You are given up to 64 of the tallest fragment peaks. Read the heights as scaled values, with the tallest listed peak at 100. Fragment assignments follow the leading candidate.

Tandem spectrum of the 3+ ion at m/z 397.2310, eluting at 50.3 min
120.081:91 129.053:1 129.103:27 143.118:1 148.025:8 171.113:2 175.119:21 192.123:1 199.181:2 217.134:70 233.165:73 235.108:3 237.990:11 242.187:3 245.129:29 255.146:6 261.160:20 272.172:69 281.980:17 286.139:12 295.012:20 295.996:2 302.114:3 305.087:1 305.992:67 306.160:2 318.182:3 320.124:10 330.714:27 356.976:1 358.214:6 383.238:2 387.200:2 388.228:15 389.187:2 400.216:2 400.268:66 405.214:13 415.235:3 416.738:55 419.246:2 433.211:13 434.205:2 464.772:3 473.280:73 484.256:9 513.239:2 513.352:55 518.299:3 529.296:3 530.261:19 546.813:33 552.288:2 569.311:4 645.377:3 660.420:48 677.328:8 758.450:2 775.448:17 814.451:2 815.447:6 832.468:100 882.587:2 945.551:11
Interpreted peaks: y1 = 175.119; y2 = 272.172; y3 = 400.268; y4 = 513.352; y5 = 660.420; y5(2+) = 330.714; y6 = 775.448; y6(2+) = 388.228; y7 = 832.468; y7(2+) = 416.738; y8 = 945.551; y8(2+) = 473.280; y9(2+) = 546.813; b2 = 245.129; b3 = 358.214; b4 = 415.235; b5 = 530.261; b6 = 677.328; y2-NH3 = 255.146; y3-NH3 = 383.238; y3-NH3(2+) = 192.123; y7-H2O = 814.451; y7-NH3 = 815.447; y8-NH3(2+) = 464.772; a2 = 217.134; internal LG-CO = 143.118; internal LG = 171.113; internal FL-CO = 233.165; internal LK = 242.187; internal FL = 261.160; internal LGD = 286.139; internal FLG = 318.182; internal GDF = 320.124; internal FLGD = 433.211; Imm-F = 120.081
Peptide call: PFLGDFLKPR
Probability correct: 99%
Molecular formula: C58H88N14O13; Theoretical neutral mass: 1188.6655 Da; Error: +4.7 ppm; Intensity explained: 82%; Cleavages seen: 9 of 9; Protein's organism: Homo sapiens; Order taken from the database: none

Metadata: The sample comes from Homo sapiens. Peptides were fragmented with HCD.